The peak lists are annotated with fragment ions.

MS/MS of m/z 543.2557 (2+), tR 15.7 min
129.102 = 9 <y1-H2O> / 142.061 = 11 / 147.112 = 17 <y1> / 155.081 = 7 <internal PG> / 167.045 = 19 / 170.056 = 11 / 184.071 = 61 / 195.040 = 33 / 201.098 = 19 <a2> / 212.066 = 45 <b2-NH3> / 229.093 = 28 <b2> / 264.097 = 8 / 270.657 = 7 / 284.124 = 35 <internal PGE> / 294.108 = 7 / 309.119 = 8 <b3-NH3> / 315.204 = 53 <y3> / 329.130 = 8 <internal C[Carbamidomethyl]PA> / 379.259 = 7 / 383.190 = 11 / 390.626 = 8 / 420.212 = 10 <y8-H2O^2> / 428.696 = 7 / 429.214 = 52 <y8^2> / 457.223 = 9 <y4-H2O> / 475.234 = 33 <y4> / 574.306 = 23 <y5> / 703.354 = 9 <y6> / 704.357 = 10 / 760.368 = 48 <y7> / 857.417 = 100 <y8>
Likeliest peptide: NNPGEVC[Carbamidomethyl]PAK - almost certain, 99%
Modified residues: carbamidomethylation on C7
Monoisotopic mass: 1084.4971 Da
Intensity explained: 72%
Bonds covered: 7 of 9
Measured neutral mass: 1084.497 Da
Stretches of unproven order: P8-A9

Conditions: Protease for the digest: trypsin. Data were collected with HCD fragmentation on Q Exactive HF.